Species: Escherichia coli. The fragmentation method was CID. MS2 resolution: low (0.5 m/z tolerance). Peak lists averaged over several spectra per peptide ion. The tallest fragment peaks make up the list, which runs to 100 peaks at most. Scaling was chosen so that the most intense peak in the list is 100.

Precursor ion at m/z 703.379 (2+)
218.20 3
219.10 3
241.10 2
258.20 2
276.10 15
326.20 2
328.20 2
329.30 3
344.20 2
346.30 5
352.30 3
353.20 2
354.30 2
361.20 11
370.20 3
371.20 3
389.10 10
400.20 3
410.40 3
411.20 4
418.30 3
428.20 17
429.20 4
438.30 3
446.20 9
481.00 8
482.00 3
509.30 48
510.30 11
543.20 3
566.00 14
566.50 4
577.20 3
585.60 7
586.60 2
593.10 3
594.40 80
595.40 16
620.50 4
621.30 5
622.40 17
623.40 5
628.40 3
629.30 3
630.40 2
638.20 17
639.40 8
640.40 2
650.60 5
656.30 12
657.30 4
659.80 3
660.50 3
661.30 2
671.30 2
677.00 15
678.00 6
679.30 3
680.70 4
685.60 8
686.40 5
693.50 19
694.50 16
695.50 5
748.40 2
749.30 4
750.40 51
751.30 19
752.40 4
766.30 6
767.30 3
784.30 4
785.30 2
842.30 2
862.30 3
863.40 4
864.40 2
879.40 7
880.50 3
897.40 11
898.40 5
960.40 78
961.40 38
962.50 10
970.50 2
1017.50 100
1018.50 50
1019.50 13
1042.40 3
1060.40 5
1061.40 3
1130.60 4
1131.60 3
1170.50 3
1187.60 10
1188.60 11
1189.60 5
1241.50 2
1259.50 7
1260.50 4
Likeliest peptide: SMGLGPIGAIYQAK, very strong, 99%
Modifications: none
Molecular formula: C63H104N16O18S
Theoretical neutral mass: 1404.7435 Da
Intensity explained: 76%
Bonds covered: 12 of 13
Organism: Escherichia coli
Residues whose order the peaks leave open: S1-M2
Peak labels:
m/z 218.20: y2
m/z 346.30: y3
m/z 509.30: y4
m/z 622.40: y5
m/z 693.50: y6
m/z 750.40: y7
m/z 863.40: y8
m/z 960.40: y9
m/z 481.00: y9++
m/z 1017.50: y10
m/z 1130.60: y11
m/z 566.00: y11++
m/z 1187.60: y12
m/z 594.40: y12++
m/z 276.10: b3
m/z 389.10: b4
m/z 446.20: b5
m/z 543.20: b6
m/z 656.30: b7
m/z 784.30: b9
m/z 897.40: b10
m/z 1060.40: b11
m/z 1188.60: b12
m/z 1259.50: b13
m/z 328.20: y3-H2O
m/z 258.20: b3-H2O
m/z 428.20: b5-H2O
m/z 638.20: b7-H2O
m/z 766.30: b9-H2O
m/z 879.40: b10-H2O
m/z 361.20: a4
m/z 429.20: b5-H2O isotope
m/z 510.30: y4 isotope
m/z 623.40: y5 isotope
m/z 657.30: b7 isotope
m/z 751.30: y7 isotope
m/z 767.30: b9-H2O isotope
m/z 785.30: b9 isotope
m/z 864.40: y8 isotope
m/z 880.50: b10-H2O isotope
m/z 898.40: b10 isotope
m/z 961.40: y9 isotope
m/z 1018.50: y10 isotope
m/z 1061.40: b11 isotope
m/z 1131.60: y11 isotope
m/z 1189.60: b12 isotope
m/z 1260.50: b13 isotope